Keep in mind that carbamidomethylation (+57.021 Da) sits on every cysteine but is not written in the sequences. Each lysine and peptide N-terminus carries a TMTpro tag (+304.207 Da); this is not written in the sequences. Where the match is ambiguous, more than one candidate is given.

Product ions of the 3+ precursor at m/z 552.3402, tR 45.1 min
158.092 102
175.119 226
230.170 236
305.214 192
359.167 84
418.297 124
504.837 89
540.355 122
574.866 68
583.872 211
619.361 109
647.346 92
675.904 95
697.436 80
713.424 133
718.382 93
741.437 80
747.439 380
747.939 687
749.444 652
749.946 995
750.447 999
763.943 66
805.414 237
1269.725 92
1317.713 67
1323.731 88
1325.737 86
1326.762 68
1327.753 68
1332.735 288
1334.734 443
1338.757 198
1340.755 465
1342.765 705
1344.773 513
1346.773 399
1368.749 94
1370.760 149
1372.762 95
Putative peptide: LKSAASLNSR, confident
Precursor error: -2.1 ppm
Taxon: Bos taurus
Precursor neutral mass: 1653.999 Da
Residues whose order the peaks leave open: L7-N8
Peak assignments: y1-NH3 at 158.092 | y1 at 175.119 | tag ion at 305.214 | y3-NH3 at 359.167 | b1 at 418.297 | b4++ at 504.837 | b5++ at 540.355 | b6-H2O++ at 574.866 | b6++ at 583.872 | y9++ at 619.361 | y6 at 647.346 | b8++ at 697.436 | y7 at 718.382 | y8 at 805.414

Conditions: This one is from Homo sapiens. The proteins had been digested by trypsin. Acquisition: HCD on Orbitrap Exploris 480.